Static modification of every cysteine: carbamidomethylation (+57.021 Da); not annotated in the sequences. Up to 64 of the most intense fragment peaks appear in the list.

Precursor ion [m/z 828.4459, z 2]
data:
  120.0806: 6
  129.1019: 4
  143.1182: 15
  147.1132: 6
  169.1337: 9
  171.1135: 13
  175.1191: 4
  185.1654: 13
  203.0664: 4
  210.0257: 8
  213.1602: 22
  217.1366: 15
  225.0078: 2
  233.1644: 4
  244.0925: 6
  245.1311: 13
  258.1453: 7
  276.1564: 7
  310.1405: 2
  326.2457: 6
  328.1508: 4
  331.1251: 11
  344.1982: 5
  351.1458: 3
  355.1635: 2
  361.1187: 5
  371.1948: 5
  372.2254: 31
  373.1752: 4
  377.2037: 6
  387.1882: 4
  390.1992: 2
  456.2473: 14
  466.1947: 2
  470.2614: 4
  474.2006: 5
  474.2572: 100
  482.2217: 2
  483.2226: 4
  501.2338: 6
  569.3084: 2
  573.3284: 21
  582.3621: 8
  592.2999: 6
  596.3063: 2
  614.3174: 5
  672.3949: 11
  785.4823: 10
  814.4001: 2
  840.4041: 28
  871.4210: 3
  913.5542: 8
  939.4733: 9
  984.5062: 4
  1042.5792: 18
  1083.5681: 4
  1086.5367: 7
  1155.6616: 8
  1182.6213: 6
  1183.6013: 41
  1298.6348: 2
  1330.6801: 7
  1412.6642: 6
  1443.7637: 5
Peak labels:
mz,ion
474.2572,y(4)
213.1602,internal IV
573.3284,y(5)
1042.5792,y(9)
143.1182,a(2)
456.2473,y(4)-H2O
171.1135,b(2)
185.1654,internal IV-CO
672.3949,y(6)
331.1251,internal SDQ
785.4823,y(7)
1155.6616,y(10)
258.1453,b(3)
276.1564,y(2)
147.1132,y(1)
501.2338,b(5)
244.0925,internal DQ
377.2037,y(3)
371.1948,internal QIE
614.3174,b(6)
328.1508,internal PTE
483.2226,b(5)-H2O
984.5062,b(9)
203.0664,internal SD
470.2614,internal EQIV
1083.5681,b(10)
373.1752,b(4)
129.1019,y(1)-H2O
871.4210,b(8)
596.3063,b(6)-H2O
355.1635,b(4)-H2O
310.1405,internal PTE-H2O
Likeliest peptide: GLSDQIEQIVVPTEK
Certainty: 0.99
Modifications: none
Molecular formula: C72H122N18O26
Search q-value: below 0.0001
Observed mass: 1654.877 Da
Stretches of unproven order: G1-L2, E7-Q8
Probable co-eluting peptide: IMNDPFVGSLTFCR, charge 2, m/z 828.90; its peaks: y(1) 175.1191, b(2) 245.1311, b(4) 474.2006, y(3) 482.2217, y(7) 840.4041, y(8) 939.4733, y(9) 1086.5367, y(10) 1183.6013, y(12) 1412.6642

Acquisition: Peptides were generated by digestion with trypsin. These spectra were measured on Q Exactive.